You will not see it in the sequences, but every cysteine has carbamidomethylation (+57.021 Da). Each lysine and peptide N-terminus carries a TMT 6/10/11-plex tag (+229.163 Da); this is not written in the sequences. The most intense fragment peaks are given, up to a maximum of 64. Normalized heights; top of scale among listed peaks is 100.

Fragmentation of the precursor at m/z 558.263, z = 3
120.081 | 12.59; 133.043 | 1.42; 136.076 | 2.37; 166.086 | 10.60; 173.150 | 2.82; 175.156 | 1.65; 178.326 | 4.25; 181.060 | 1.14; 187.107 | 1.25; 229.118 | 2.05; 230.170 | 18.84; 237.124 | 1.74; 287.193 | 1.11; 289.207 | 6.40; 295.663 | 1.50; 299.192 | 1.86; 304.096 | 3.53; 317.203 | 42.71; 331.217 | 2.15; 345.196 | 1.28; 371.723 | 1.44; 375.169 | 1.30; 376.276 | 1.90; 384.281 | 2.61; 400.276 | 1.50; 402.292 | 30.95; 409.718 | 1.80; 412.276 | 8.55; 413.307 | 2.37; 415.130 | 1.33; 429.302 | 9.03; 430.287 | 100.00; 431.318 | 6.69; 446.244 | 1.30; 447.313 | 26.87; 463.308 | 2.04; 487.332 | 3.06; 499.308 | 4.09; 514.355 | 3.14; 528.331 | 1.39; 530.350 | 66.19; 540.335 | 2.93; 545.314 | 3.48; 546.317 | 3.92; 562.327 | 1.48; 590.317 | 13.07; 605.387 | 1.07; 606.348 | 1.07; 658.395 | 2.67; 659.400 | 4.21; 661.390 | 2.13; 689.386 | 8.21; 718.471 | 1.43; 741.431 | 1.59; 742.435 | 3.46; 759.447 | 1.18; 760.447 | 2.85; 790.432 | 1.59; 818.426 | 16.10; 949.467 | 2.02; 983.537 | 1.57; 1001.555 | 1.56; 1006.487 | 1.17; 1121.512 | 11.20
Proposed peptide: TVCVEMGDVESAF
Confidence in the match: firm
Mods: only the fixed ones; Share of listed intensity explained: 51%; Backbone bonds with an ion: 10 of 12; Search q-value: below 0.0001; Protein match: 4-trimethylaminobutyraldehyde dehydrogenase (ALDH9A1, P49189); Taxon: Homo sapiens; Precursor neutral mass: 1671.767 Da; Order taken from the database: V9-S11
Ions assigned: imm F 120.081, imm C(cam) 133.043, y1 166.086, int(VE) 229.118, whole tag 230.170, y2 237.124, int(MGD) 304.096, b1 331.217, a2 402.292, b2-18 412.276, b2 430.287, a3 562.327, b3 590.317, a4 661.390, b4 689.386, a5 790.432, b5 818.426, b6 949.467, b7 1006.487, b8 1121.512

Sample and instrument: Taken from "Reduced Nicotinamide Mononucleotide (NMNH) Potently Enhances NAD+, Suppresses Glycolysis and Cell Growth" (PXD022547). Sampled organism(s): Homo sapiens. Sample details: material: cultured cells. Enzyme used for proteolysis: trypsin. Data were collected with HCD fragmentation on Orbitrap Fusion Lumos.